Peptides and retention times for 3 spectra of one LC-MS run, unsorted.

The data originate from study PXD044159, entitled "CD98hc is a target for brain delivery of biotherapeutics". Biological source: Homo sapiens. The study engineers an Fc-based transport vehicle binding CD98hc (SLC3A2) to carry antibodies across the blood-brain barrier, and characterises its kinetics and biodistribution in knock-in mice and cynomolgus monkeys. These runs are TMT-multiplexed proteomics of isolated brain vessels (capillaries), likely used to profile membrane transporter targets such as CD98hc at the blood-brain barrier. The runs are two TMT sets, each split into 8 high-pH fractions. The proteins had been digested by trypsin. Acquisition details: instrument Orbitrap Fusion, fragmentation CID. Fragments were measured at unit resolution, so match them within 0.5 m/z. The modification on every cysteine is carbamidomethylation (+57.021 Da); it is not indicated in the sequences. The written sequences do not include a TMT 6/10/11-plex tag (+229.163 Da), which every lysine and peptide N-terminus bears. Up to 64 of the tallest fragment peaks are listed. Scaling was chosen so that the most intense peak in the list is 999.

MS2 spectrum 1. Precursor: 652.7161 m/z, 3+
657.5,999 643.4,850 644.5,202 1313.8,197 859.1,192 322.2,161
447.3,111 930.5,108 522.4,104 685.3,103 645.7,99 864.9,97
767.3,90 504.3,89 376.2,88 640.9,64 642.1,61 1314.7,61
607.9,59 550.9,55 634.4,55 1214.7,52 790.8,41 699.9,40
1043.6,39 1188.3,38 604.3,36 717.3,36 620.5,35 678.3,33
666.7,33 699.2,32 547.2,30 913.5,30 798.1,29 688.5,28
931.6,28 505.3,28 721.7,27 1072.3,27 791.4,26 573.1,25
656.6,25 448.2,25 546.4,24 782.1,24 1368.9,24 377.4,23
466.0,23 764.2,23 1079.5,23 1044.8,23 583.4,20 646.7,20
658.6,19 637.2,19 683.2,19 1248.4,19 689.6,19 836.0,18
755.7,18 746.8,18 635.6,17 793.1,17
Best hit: FQVYYLGNVPVAK
Conf.: 0.99
Other candidates: none found
Explained peaks:
376.2 y1
447.3 y2
546.4 y3
643.4 y4
322.2 y4 2+
604.3 b3
767.3 b4
930.5 b5
1043.6 b6
522.4 b6 2+
550.9 b7 2+
1214.7 b8
607.9 b8 2+
1313.8 b9
657.5 b9 2+
377.4 y1 iso1
448.2 y2 iso1
644.5 y4 iso1
931.6 b5 iso1
1314.7 b9 iso1
RT (min): 154.6

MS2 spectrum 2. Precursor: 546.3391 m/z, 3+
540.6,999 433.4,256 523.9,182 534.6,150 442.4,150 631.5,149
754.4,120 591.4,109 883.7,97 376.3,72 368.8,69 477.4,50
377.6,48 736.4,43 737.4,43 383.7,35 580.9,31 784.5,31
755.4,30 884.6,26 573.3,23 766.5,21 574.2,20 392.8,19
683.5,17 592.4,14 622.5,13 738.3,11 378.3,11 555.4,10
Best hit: VLIQTVYNTK
Conf.: 0.99
Other candidates: none found
Explained peaks:
376.3 y1
477.4 y2
591.4 y3
754.4 y4
442.4 b2
555.4 b3
784.5 b5
883.7 b6
523.9 b7 2+
580.9 b8 2+
631.5 b9 2+
573.3 y3-H2O
736.4 y4-H2O
766.5 b5-H2O
383.7 b5-H2O 2+
433.4 b6-H2O 2+
540.6 prec-H2O 3+
592.4 y3 iso1
755.4 y4 iso1
884.6 b6 iso1
RT (min): 118.2

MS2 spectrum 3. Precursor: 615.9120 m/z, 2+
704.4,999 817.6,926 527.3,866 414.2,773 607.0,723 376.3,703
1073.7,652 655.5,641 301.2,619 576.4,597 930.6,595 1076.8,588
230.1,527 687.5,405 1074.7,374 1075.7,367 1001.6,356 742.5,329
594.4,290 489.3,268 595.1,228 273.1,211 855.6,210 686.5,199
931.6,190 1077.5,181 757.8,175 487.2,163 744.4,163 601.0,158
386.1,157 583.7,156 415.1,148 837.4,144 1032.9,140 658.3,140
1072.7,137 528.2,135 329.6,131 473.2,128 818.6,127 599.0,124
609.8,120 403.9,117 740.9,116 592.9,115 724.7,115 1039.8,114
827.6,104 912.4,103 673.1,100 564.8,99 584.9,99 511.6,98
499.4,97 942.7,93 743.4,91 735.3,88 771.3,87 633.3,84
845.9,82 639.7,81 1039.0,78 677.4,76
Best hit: ALIQSIK
Conf.: 0.99
Other candidates: none found
Explained peaks:
376.3 y1
489.3 y2
576.4 y3
704.4 y4
817.6 y5
930.6 y6
301.2 b1
414.2 b2
527.3 b3
655.5 b4
742.5 b5
855.6 b6
837.4 b6-H2O
273.1 a1
499.4 a3
827.6 a6
607.0 prec-H2O 2+
415.1 b2 iso1
528.2 b3 iso1
743.4 b5 iso1
818.6 y5 iso1
931.6 y6 iso1
RT (min): 95.8